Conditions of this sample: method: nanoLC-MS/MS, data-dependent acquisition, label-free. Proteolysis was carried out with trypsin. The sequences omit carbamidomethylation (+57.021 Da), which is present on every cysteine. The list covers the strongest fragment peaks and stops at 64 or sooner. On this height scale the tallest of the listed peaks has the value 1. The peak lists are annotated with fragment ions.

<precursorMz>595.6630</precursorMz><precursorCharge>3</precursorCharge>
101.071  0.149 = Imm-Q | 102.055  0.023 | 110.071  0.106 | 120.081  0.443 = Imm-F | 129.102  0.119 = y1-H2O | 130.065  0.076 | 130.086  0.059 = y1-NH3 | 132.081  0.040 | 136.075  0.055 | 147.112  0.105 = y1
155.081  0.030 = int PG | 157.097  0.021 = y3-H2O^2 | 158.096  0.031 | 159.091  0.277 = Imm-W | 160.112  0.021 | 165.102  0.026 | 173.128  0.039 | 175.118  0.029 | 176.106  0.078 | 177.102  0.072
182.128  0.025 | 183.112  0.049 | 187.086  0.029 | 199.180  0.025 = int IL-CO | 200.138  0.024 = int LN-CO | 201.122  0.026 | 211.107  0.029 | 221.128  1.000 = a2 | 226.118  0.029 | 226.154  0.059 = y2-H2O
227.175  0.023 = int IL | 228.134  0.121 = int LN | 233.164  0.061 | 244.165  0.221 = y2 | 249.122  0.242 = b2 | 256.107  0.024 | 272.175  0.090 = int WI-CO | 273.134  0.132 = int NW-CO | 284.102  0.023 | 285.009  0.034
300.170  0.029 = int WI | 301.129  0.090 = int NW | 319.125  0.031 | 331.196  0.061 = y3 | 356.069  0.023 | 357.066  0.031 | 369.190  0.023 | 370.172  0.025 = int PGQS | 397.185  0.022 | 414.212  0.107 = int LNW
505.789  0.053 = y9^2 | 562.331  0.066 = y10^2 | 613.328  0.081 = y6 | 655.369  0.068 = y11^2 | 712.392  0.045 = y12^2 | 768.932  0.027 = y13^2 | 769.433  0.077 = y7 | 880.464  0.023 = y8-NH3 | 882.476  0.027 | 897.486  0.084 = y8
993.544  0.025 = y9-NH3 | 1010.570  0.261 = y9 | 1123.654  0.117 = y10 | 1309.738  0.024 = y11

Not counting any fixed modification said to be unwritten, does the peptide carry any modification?
Modifications to report: none.

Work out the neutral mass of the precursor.
1783.967 Da; that is (m/z − 1.00728) times 3.

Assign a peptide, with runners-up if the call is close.
TFLNWILQRPGQSPK
Estimated probability: 0.99

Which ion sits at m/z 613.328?
The signal at m/z 613.328 corresponds to y6, namely the last 6 residues (PGQSPK), charge 1+.

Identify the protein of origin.
Ig-like domain-containing protein (ENSRNOG00000071049, A0A8I6GC23), residues 36 to 50.

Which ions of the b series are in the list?
b2.